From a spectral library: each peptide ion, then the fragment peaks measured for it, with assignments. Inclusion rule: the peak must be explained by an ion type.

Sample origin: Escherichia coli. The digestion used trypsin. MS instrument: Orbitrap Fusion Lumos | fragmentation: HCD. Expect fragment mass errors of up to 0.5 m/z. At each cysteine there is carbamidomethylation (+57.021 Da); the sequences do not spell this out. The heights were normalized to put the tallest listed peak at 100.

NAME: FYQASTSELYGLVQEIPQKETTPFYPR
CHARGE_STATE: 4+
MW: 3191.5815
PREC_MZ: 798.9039
# Product m/z, relative abundance, ion
120.20, 46, F immonium
136.10, 100, Y immonium
175.16, 27, y1
272.23, 19, y2
283.11, 33, a2
340.27, 32, y5^2
439.21, 16, b3
679.37, 49, y5
682.58, 59, y11^2
739.12, 17, y12^2
780.44, 18, y6
785.45, 24, b7
867.56, 18, y14^2
881.44, 19, y7
896.46, 26, b8-18
917.14, 32, y15^2
1010.62, 18, y8
1138.61, 31, y9
1139.72, 18, y9 13C
1363.78, 64, y11
1364.72, 51, y11 13C
Match probability: 0.99